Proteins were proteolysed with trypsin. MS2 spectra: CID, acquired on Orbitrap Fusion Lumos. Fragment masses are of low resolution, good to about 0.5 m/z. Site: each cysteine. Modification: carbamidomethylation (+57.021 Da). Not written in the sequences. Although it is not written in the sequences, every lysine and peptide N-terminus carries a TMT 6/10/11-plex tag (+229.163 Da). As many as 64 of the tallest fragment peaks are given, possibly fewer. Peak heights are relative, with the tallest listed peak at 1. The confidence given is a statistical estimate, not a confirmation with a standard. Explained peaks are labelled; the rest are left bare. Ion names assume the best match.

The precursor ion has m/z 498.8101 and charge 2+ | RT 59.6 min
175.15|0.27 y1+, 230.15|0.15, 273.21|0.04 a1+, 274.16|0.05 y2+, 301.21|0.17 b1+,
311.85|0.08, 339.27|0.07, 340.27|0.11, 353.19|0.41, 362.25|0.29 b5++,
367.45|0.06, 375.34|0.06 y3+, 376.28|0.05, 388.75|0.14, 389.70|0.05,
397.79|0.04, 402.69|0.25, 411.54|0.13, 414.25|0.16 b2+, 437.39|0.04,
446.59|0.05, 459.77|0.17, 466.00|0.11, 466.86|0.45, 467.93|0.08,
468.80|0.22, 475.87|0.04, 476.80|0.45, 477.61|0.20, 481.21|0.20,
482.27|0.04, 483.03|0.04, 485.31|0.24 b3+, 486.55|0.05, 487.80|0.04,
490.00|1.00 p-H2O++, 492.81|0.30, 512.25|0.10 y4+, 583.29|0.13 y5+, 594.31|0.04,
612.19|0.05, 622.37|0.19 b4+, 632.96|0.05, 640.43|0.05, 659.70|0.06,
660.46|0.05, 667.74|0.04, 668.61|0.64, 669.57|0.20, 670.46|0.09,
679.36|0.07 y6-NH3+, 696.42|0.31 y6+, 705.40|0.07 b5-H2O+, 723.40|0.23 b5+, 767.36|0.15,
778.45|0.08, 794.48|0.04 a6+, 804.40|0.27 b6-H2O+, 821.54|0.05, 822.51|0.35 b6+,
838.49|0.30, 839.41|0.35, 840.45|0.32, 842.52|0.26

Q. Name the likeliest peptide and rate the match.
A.
1. ALAHTVR - secure

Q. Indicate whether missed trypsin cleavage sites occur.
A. It has none.

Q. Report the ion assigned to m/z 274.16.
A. The ion y2+ accounts for m/z 274.16: the last 2 residues (VR), charge 1+.

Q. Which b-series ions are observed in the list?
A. b1, b2, b3, b4, b5 and b6.

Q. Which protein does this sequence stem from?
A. Glycogen phosphorylase, muscle form (Pygm, P09812), residues 55 to 61; the same sequence is also encoded elsewhere (other genes: 3).